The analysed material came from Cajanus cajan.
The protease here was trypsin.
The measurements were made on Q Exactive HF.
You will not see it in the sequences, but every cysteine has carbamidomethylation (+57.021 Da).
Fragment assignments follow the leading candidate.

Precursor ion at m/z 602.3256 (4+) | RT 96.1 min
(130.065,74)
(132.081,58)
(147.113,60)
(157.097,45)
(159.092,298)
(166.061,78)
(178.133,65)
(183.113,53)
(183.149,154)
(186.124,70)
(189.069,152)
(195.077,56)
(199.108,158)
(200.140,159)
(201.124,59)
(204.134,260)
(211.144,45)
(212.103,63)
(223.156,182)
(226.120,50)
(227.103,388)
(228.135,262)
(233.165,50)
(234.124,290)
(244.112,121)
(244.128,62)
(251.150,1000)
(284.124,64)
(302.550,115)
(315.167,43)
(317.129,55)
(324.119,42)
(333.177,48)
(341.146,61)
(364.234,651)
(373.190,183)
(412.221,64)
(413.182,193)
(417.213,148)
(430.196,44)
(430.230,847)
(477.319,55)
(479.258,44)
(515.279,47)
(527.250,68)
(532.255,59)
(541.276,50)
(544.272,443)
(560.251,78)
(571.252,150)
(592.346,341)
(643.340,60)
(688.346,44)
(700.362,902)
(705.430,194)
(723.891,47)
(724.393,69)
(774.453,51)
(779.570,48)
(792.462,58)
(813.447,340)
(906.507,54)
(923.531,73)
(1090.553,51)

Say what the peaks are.
y1 147.113, int(GV) 157.097, immonium W 159.092, int(LS-H2O) 183.113, y2-H2O 186.124, int(PE-CO) 199.108, int(LS) 201.124, y2 204.134, int(NP) 212.103, a2 223.156, int(PE) 227.103, b2 251.150, int(PEG) 284.124, y3-H2O 315.167, y3 333.177, int(NPE) 341.146, b3 364.234, y4-H2O 412.221, int(PEW) 413.182, int(DLSN) 430.196, y4 430.230, b4 477.319, int(HLID) 479.258, y5-NH3 527.250, int(KPEW) 541.276, y5 544.272, int(PEWF) 560.251, b5 592.346, y6 643.340, y7 700.362, b6 705.430, b12++ 723.891, b12++ M+1 724.393, b7-H2O 774.453, b7 792.462, y8 813.447, b8 906.507

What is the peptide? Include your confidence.
LHLIDLSNKPEWFLGVNPEGK
Probability: 99%
Alternative assignments: none in contention

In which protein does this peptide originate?
Glutathione S-transferase DHAR2 (KK1_008158, A0A151U811), residues 39 to 59; it is shared, with other genes numbering 1.